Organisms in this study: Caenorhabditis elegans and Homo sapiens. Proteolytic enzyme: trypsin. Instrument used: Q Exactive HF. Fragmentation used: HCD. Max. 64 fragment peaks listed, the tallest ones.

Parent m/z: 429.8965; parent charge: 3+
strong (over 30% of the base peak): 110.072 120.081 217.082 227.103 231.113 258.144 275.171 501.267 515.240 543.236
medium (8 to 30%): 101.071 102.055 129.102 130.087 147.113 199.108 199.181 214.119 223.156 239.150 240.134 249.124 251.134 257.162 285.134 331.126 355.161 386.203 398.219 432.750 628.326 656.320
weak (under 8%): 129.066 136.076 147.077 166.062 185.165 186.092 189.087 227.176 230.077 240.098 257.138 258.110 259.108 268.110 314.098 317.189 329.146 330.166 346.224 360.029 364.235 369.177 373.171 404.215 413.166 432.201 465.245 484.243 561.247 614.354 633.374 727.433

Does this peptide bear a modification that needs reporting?
Negative.

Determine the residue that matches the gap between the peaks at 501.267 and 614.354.
The distance between the peaks is 113.087, which fits the residue mass of leucine or isoleucine (L/I), 113.084.

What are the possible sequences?
#1 EFFHLLPEQK - 99%

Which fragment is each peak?
ion	m/z
Imm-Q	101.071
a1	102.055
Imm-H	110.072
Imm-F	120.081
y1-H2O	129.102
y1-NH3	130.087
y1	147.113
int(PE-CO)	199.108
int(LL-CO)	199.181
int(PE)	227.103
int(LL)	227.176
int(EQ-H2O)	240.098
a2	249.124
y4++	251.134
int(FH-CO)	257.138
y2-H2O	257.162
int(EQ)	258.110
y2-NH3	258.144
b2-H2O	259.108
y2	275.171
int(FH)	285.134
int(PEQ)	355.161
int(HLL)	364.235
y3-H2O	386.203
int(FHL)	398.219
y3	404.215
int(FFH)	432.201
y7++	432.750
y4-NH3	484.243
y4	501.267
b4-H2O	543.236
b4	561.247
y5	614.354
b5-H2O	656.320
y6	727.433

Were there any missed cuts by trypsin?
There are none.

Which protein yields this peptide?
Nematode polyprotein allergen related, post-translationnally cleaved, the diverse 14.5 kDa cleavage products bind lipids and retinol (164.6 kD) (Npa-1) (npa-1, G5EF32, Caenorhabditis elegans), residues 1200 to 1209 (shared; other genes: 1).